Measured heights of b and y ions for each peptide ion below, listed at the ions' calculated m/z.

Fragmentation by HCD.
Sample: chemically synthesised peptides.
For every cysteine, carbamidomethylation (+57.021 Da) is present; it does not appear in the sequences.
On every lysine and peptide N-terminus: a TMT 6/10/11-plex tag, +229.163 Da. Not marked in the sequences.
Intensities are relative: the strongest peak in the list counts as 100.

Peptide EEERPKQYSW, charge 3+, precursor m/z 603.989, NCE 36
{205.097, 29%} y1
{292.129, 37%} y2
{359.213, 34%} b1
{387.203, 27%} b4^2+
{455.193, 2%} y3
{488.255, 95%} b2
{597.335, 34%} y7^2+
{614.359, 15%} b6^2+
{617.298, 46%} b3
{661.856, 100%} y8^2+
{678.388, 10%} b7^2+
{726.378, 44%} y9^2+
{759.919, 5%} b8^2+
{773.399, 12%} b4
{803.435, 7%} b9^2+
{870.452, 10%} b5
{940.509, 5%} y5
{1037.562, 46%} y6

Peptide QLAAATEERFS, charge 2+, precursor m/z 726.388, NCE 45
{253.118, 11%} y2
{358.229, 100%} b1
{409.219, 27%} y3
{471.313, 48%} b2
{538.262, 30%} y4
{542.350, 54%} b3
{600.333, 3%} b9^2+
{613.387, 50%} b4
{667.305, 3%} y5
{684.424, 32%} b5
{768.352, 3%} y6
{785.472, 10%} b6
{839.389, 4%} y7
{910.427, 5%} y8
{914.514, 6%} b7
{981.464, 8%} y9
{1043.557, 3%} b8
{1094.548, 6%} y10

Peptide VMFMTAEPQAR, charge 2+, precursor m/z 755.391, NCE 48
{175.119, 76%} y1
{246.156, 16%} y2
{329.239, 100%} b1
{374.215, 4%} y3
{460.279, 69%} b2
{471.267, 67%} y4
{600.310, 2%} y5
{607.348, 51%} b3
{671.347, 3%} y6
{738.388, 21%} b4
{772.395, 2%} y7
{839.436, 10%} b5
{903.435, 2%} y8
{910.473, 4%} b6
{1039.515, 1%} b7
{1050.504, 1%} y9